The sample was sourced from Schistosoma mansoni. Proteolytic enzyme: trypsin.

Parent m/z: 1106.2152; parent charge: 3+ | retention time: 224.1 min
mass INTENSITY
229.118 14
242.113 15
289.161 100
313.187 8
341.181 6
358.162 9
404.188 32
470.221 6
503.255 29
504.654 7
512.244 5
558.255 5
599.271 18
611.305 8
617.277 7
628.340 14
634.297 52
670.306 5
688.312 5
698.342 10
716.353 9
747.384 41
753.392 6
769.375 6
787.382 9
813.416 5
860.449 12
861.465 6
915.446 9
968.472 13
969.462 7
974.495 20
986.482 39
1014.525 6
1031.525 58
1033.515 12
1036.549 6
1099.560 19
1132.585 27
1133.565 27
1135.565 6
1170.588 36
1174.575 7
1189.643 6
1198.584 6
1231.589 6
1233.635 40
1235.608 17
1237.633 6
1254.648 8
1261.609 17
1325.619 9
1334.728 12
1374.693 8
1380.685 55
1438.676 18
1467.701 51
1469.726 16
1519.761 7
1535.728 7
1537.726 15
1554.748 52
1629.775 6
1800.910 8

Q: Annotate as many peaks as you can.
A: 289.161 -> y3; 404.188 -> y4; 503.255 -> y5; 634.297 -> y6; 747.384 -> y7; 860.449 -> y8; 974.495 -> y9; 1031.525 -> y10; 1132.585 -> y11; 1233.635 -> y12; 1380.685 -> y13; 1467.701 -> y14; 1554.748 -> y15; 813.416 -> y16^2; 617.277 -> b6; 716.353 -> b7; 787.382 -> b8; 915.446 -> b9; 986.482 -> b10; 1099.560 -> b11; 1170.588 -> b12; 1537.726 -> y15-NH3; 242.113 -> b3-H2O; 341.181 -> b4-H2O; 470.221 -> b5-H2O; 599.271 -> b6-H2O; 698.342 -> b7-H2O; 769.375 -> b8-H2O; 968.472 -> b10-H2O; 969.462 -> b10-NH3; 229.118 -> int(VE); 313.187 -> int(QAI); 358.162 -> int(VEE)

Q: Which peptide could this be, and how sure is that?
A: TGTVEEVAQAIAFLSSSASSFTTGNLLMVDGGR (prob. 99%)

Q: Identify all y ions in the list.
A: y3, y4, y5, y6, y7, y8, y9, y10, y11, y12, y13, y14, y15 and y16.